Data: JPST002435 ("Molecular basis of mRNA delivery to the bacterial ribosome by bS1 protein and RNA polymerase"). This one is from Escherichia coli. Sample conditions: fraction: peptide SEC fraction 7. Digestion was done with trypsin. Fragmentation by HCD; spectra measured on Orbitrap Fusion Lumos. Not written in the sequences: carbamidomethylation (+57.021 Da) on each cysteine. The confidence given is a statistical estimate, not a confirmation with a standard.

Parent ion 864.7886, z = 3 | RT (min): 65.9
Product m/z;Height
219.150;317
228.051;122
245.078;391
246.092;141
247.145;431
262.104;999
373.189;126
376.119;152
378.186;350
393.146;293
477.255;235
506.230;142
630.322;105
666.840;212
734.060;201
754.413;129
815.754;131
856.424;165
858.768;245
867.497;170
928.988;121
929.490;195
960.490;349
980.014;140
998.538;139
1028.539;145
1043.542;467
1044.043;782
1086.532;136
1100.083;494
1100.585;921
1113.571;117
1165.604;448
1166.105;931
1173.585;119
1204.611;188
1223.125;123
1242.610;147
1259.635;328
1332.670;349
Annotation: 1028.539 y8+ | 858.768 precursor-H2O+++
Proposed peptide: AFQLINEQHLEQLPMHEFLVR
How sure: 0.60
Neutral mass: 2591.344 Da